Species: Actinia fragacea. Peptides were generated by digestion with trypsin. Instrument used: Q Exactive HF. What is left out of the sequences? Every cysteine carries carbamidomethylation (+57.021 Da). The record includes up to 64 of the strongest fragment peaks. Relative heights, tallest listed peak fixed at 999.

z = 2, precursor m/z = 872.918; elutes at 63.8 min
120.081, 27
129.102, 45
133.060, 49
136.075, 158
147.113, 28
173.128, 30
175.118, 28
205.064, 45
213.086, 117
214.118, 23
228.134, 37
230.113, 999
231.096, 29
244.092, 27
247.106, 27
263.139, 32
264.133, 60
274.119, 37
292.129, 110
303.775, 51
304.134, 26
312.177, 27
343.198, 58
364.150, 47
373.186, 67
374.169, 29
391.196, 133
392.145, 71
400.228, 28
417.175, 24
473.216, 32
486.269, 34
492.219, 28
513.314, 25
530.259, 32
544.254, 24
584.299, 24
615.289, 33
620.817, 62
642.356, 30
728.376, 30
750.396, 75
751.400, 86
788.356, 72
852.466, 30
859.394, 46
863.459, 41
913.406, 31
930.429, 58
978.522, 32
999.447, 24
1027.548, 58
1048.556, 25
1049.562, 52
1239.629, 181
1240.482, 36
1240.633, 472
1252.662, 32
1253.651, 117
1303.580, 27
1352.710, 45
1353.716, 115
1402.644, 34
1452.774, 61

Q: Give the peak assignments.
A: y1 133.06 | y2 230.11 | y3 343.20 | b2 205.06 | b3 304.13 | b7 788.36 | b8 859.39 | b9 930.43 | b12 1303.58 | b13 1402.64 | y2-17 213.09 | b9-17 913.41 | int. CVNV 473.22

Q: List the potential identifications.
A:
1) GM[Oxidation]VEQNLAACVNVIPN 0.99

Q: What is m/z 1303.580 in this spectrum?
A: The signal at m/z 1303.580 corresponds to b12, namely the first 12 residues (GMVEQNLAACVN), charge 1+.